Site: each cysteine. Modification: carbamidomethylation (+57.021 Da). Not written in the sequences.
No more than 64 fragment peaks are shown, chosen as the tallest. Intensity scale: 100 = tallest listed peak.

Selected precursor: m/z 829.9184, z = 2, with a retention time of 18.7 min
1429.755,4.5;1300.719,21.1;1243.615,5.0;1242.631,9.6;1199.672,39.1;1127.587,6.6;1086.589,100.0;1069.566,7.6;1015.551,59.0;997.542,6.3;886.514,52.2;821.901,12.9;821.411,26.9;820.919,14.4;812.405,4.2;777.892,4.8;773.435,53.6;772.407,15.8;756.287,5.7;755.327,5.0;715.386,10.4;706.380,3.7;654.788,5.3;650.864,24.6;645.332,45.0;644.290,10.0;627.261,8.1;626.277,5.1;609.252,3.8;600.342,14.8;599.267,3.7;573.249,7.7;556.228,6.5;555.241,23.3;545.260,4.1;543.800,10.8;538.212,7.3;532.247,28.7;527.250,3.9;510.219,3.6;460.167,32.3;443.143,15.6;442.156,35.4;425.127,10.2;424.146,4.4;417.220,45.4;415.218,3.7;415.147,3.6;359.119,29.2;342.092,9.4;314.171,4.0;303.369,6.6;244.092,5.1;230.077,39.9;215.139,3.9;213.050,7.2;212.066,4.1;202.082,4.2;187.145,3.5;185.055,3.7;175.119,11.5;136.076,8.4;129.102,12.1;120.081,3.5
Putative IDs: {"DNETLAELKIDNQR": "confident, 99%"}
Calculated mass: 1657.8271 Da; Precursor mass error: -2.9 ppm; Backbone bonds with an ion: 11 of 13; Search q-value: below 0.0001; Source protein: Tropomodulin-3 (TMOD3, Q9NYL9); Location: 281-294; Organism: Homo sapiens
Marked peaks: 175.12 (y1); 417.22 (y3); 532.25 (y4); 645.33 (y5); 886.51 (y7); 1015.55 (y8); 1086.59 (y9); 543.80 (y9++); 1199.67 (y10); 600.34 (y10++); 1300.72 (y11); 650.86 (y11++); 1429.76 (y12); 715.39 (y12++); 772.41 (y13++); 230.08 (b2); 359.12 (b3); 460.17 (b4); 573.25 (b5); 644.29 (b6); 1127.59 (b10); 1242.63 (b11); 997.54 (y8-H2O); 1069.57 (y9-NH3); 706.38 (y12-H2O++); 212.07 (b2-H2O); 213.05 (b2-NH3); 342.09 (b3-NH3); 442.16 (b4-H2O); 443.14 (b4-NH3); 555.24 (b5-H2O); 556.23 (b5-NH3); 626.28 (b6-H2O); 627.26 (b6-NH3); 755.33 (b7-H2O); 202.08 (a2); 545.26 (a5); 820.92 (prec-H2O++); 821.41 (prec-NH3++); 187.15 (int TL-CO); 215.14 (int TL); 244.09 (int NE); 314.17 (int LAE); 415.22 (int ETLA)

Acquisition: The analysed material came from Homo sapiens. Experimental condition: material: cell-derived xenograft tumor; extract: HA-agarose immunoprecipitate, tryptic digest. Digestion enzyme: trypsin. Tandem mass spectra were obtained on Q Exactive HF by means of HCD fragmentation.